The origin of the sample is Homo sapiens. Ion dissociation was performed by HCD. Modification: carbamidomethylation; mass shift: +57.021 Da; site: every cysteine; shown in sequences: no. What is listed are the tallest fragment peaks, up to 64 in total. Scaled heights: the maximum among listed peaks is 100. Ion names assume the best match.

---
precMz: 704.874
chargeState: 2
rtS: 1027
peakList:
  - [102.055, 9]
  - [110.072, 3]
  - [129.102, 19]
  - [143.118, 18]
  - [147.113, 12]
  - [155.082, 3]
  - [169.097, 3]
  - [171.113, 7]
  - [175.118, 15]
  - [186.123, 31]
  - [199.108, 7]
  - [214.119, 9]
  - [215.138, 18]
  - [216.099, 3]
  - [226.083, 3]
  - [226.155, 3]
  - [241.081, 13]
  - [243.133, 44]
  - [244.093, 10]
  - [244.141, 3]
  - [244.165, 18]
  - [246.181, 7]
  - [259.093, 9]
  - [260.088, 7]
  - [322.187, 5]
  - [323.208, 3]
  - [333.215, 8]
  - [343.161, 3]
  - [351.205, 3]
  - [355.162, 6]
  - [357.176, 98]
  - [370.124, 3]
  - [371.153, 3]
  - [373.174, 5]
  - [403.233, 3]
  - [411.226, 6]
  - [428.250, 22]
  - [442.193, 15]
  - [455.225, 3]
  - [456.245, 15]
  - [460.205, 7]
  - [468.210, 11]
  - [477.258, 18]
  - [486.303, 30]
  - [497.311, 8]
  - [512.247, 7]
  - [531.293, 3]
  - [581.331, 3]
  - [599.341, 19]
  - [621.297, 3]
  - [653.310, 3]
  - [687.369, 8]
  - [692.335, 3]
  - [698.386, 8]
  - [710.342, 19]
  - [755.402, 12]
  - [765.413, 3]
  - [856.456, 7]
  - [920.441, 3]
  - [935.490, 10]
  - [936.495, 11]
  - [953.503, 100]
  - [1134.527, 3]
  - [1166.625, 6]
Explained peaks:
  102.055 Imm-E
  129.102 y1-H2O
  147.113 y1
  155.082 internal GP
  171.113 internal PT-CO
  186.123 internal NV-CO
  199.108 internal PT
  214.119 internal NV
  215.138 a2
  216.099 internal EN-CO
  226.083 internal EN-H2O
  226.155 y2-H2O
  243.133 b2
  244.093 internal EN
  244.165 y2
  343.161 internal ENV
  357.176 b3
  371.153 internal TGPN[Deamidated]
  428.250 a4
  455.225 internal PN[Deamidated]NK
  456.245 b4
  468.210 internal PTGPN[Deamidated]
  477.258 y9^2
  486.303 y4
  698.386 y6
  755.402 y7
  856.456 y8
  935.490 y9-H2O
  936.495 y9-H2O iso1
  953.503 y9
  1166.625 y11
Peptide call: IENVPTGPN[Deamidated]NKPK - 98%
Modified residues: deamidation on N9
Elemental formula: C61H101N17O21
Explained intensity: 71%
Bonds covered: 9 of 12
Neutral mass: 1407.733 Da
Order taken from the database: I1-E2, P8-N9, N10-K11